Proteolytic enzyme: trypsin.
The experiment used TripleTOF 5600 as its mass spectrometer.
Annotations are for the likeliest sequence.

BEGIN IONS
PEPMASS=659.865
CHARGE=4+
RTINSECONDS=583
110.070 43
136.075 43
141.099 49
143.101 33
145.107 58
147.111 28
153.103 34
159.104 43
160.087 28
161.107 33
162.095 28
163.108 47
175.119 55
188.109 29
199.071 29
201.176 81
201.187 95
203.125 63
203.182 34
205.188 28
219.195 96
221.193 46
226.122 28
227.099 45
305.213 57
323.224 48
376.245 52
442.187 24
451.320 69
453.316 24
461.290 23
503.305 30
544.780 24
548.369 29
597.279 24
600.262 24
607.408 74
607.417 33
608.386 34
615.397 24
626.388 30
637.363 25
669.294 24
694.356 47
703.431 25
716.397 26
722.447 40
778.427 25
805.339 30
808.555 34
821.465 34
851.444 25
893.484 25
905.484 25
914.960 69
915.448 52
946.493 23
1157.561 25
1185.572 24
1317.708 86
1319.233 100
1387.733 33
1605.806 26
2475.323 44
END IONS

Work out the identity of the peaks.
175.119: y1, 607.417: y2, 722.447: y3, 1387.733: y8, 694.356: y8(2+), 914.960: y12(2+), 376.245: b1, 808.555: b2, 893.484: b10(2+), 821.465: b13(3+), 136.075: Y immonium, 305.213: tag ion

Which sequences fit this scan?
(+304.21)-AK(+304.21)PQSEPEYFEDK(+304.21)R, probability 0.99

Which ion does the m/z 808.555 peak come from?
The peak at m/z 808.555 is b2: the first 2 residues (AK), charge 1+.